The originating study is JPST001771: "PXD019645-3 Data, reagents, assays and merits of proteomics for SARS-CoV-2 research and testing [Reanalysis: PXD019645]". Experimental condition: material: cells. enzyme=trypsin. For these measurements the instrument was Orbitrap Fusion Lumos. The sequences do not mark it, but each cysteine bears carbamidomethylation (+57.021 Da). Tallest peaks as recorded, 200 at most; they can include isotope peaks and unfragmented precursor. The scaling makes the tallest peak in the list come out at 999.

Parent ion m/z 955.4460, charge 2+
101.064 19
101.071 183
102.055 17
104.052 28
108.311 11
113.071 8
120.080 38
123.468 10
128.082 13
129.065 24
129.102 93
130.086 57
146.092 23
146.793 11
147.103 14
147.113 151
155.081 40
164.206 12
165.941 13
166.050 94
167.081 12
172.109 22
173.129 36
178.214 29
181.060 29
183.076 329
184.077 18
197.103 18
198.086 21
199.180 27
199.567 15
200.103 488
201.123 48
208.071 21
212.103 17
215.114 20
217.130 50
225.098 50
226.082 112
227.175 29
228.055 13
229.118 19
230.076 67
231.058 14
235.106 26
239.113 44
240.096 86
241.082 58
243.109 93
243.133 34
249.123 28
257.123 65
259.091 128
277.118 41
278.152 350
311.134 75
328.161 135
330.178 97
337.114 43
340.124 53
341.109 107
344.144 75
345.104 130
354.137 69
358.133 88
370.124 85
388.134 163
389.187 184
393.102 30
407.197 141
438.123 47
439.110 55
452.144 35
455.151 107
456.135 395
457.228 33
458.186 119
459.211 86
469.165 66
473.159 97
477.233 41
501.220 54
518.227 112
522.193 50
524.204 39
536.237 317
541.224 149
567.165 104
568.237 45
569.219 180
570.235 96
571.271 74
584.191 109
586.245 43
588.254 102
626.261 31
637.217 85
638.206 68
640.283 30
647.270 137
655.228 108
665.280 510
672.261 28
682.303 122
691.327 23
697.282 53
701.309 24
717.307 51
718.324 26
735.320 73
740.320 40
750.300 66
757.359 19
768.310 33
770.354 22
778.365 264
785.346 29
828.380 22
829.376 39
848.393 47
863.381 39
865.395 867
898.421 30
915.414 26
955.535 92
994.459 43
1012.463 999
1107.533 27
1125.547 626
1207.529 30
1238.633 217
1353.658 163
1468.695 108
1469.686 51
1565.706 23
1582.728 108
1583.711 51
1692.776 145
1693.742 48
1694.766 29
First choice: AQQNDDLLFSIEEEMK [high, 99%]
Modifications: none
Chemical formula: C81H128N20O31S
Monoisotopic mass: 1908.8775 Da
Mass error: -0.0 ppm
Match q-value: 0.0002
Precursor neutral mass: 1908.877 Da
Order not shown by the fragments: A1-Q2
Assignments:
ion	m/z
y1	147.113
y2	278.152
y3	407.197
y4	536.237
y5	665.280
y6	778.365
y7	865.395
y8	1012.463
y9	1125.547
y10	1238.633
y11	1353.658
y12	1468.695
y13	1582.728
b2	200.103
b3	328.161
b6	672.261
b7	785.346
b8	898.421
y1-H2O	129.102
y1-NH3	130.086
y3-H2O	389.187
y4-H2O	518.227
y5-H2O	647.270
y8-H2O	994.459
y9-H2O	1107.533
y13-NH3	1565.706
y14-H2O	1692.776
b2-NH3	183.076
b3-NH3	311.134
b6-NH3	655.228
b7-NH3	768.310
a2	172.109
int(SI-CO)	173.129
int(LL-CO)	199.180
int(SI)	201.123
int(QN-CO)	215.114
int(LL)	227.175
int(DL)	229.118
int(ND)	230.076
int(FS)	235.106
int(EE-H2O)	241.082
int(QN)	243.109
int(IE)	243.133
int(QQ)	257.123
int(EE)	259.091
int(DDL)	344.144
int(NDD)	345.104
int(QND)	358.133
int(EEE-H2O)	370.124
int(EEE)	388.134
int(DDLL)	457.228
int(NDDL)	458.186
int(SIEE)	459.211
int(QNDD)	473.159
int(FSIE)	477.233
int(IEEE)	501.220
Q immonium	101.071
E immonium	102.055
M immonium	104.052
F immonium	120.080
b2-NH3 iso1	184.077
y12 iso1	1469.686